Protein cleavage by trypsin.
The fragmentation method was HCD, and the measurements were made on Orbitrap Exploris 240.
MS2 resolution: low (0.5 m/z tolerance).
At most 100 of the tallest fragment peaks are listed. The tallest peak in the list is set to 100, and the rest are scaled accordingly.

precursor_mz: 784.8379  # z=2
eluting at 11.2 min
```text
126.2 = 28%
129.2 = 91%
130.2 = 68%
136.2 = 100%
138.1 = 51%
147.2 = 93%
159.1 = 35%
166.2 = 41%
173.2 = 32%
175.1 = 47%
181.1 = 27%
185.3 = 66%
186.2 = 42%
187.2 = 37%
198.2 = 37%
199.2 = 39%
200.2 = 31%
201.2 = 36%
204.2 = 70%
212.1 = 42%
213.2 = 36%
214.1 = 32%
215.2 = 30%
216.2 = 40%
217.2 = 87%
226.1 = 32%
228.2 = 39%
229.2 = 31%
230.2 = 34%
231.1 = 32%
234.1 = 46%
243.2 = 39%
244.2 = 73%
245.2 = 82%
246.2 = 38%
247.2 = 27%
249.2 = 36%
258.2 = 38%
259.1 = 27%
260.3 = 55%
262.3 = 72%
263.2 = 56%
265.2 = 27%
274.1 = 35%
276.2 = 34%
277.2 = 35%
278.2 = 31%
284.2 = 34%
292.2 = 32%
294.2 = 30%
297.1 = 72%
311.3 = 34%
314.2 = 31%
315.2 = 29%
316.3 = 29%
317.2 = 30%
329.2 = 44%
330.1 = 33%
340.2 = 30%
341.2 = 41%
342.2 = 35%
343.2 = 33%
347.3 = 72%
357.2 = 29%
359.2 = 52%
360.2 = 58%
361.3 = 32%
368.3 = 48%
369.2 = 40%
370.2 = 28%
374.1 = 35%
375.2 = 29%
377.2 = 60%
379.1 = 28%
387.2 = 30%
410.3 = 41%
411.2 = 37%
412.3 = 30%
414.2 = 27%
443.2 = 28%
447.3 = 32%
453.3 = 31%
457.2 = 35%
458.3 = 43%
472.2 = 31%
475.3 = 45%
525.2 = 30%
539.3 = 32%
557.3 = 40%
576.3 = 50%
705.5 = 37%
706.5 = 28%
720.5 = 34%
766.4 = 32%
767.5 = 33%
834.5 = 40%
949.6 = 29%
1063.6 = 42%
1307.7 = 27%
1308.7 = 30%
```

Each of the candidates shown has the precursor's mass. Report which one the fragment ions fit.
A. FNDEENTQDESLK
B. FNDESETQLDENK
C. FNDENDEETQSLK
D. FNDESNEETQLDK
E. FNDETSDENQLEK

Best fit: C
Matched b and y fragment ions: 9 for A, 7 for B, 12 for C, 6 for D and 6 for E.

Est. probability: 0.99
Matched peaks: 147.2: y1 | 260.3: y2 | 347.3: y3 | 475.3: y4 | 576.3: y5 | 705.5: y6 | 834.5: y7 | 949.6: y8 | 1063.6: y9 | 1307.7: y11 | 262.3: b2 | 377.2: b3 | 245.2: b2-17 | 359.2: b3-18 | 360.2: b3-17 | 234.1: a2